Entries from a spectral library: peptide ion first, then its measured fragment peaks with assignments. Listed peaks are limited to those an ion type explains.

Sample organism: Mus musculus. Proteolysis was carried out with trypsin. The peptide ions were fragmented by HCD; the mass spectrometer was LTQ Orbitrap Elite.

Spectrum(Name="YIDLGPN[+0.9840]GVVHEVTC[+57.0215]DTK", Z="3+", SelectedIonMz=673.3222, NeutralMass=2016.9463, masses=[110.071, 129.102, 130.085, 136.075, 147.113, 201.123, 213.087, 229.117, 230.149, 248.160, 249.160, 270.108, 277.155, 286.139, 369.178, 392.182, 468.247, 523.217, 622.803, 624.266, 680.317, 723.334, 728.842, 748.349, 757.352, 852.382, 871.406, 989.435, 1088.498, 1244.601, 1359.626], heights=[7, 14, 5, 100, 12, 15, 6, 10, 8, 35, 92, 9, 17, 6, 6, 34, 5, 11, 14, 15, 15, 7, 20, 10, 25, 17, 8, 26, 23, 7, 13], label=["imm H", "y1-H2O", "y1-NH3", "imm Y", "y1", "int(VT)", "int(PN[+0.9840])", "int(ID)", "y2-H2O", "y2", "a2", "int(GPN[+0.9840])", "b2", "int(DLG)", "int(PN[+0.9840]GV)", "b3", "int(PN[+0.9840]GVV)", "y4", "y11^2", "y5", "y12^2", "y6", "y13^2", "y14-H2O^2", "y14^2", "y7", "y16^2", "y8", "y9", "y11", "y12"])
Match probability: 99%

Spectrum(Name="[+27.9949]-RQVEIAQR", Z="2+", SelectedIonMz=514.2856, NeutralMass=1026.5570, masses=[112.087, 157.108, 158.092, 175.119, 185.103, 286.151, 296.135, 357.187, 374.214, 395.204, 487.299, 505.280, 524.248, 541.274, 616.341, 626.361, 654.357, 697.399, 715.410, 725.394, 825.457, 843.468, 853.449], heights=[15, 16, 16, 100, 46, 22, 57, 16, 42, 19, 63, 31, 13, 96, 75, 17, 54, 26, 43, 61, 34, 24, 44], label=["imm R-NH3", "a1", "y1-NH3", "y1", "b1", "y2-NH3", "b2-NH3", "y3-NH3", "y3", "b3-NH3", "y4", "precursor-H2O^2", "b4-NH3", "b4", "y5", "a5", "b5", "y6-H2O", "y6", "b6", "y7-H2O", "y7", "b7"])
Match probability: 90%

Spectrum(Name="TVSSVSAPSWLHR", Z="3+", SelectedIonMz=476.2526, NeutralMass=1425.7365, masses=[110.071, 158.092, 159.091, 173.128, 175.119, 183.112, 201.124, 256.129, 343.162, 398.214, 425.262, 611.340, 698.374, 778.408, 795.428, 866.471, 953.495], heights=[11, 4, 8, 100, 33, 7, 19, 13, 9, 8, 9, 7, 15, 7, 61, 7, 31], label=["imm H", "y1-NH3", "imm W", "a2", "y1", "b2-H2O", "b2", "int(SAP)", "int(SAPS)", "y6^2", "y3", "y4", "y5", "y6-NH3", "y6", "y7", "y8"])
Match probability: 99%